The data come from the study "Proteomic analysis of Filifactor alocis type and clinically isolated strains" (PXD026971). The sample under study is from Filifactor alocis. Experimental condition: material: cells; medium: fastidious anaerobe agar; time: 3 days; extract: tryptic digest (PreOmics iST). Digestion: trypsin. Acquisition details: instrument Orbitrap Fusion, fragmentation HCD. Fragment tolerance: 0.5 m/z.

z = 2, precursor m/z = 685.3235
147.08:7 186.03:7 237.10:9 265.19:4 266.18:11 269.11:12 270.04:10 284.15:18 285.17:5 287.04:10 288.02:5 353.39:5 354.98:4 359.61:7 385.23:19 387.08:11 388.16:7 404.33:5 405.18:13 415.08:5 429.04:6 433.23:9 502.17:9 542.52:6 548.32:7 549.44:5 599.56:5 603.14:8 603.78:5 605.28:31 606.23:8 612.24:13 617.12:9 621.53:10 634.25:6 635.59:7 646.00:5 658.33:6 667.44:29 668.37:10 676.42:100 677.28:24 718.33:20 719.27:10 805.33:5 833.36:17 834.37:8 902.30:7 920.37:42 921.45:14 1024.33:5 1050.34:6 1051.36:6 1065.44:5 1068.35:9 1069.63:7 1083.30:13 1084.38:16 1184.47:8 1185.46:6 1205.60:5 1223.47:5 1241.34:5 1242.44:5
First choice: QGTYSDLGYTHK, 99%
Modified residues: none | Chemical formula: C60H88N16O21 | Calculated monoisotopic mass: 1368.6310 Da | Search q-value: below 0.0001 | Protein: Beta propeller domain protein (HMPREF0389_01149, D6GSR2) | Protein positions: 584-595 | Species: Filifactor alocis | Precursor neutral mass: 1368.632 Da
Annotation:
147.08 y1
284.15 y2
385.23 y3
548.32 y4
605.28 y5
718.33 y6
359.61 y6(2+)
833.36 y7
920.37 y8
1184.47 y10
621.53 y11(2+)
186.03 b2
287.04 b3
266.18 y2-H2O
902.30 y8-H2O
1065.44 y9-H2O
269.11 b3-H2O
433.23 b4-NH3
634.25 b6-H2O
805.33 b8-NH3
1068.35 b10-H2O
1205.60 b11-H2O
612.24 b11(2+) or y11-H2O(2+)
676.42 parent-H2O(2+)
606.23 y5 isotope
719.27 y6 isotope
834.37 y7 isotope
921.45 y8 isotope
1185.46 y10 isotope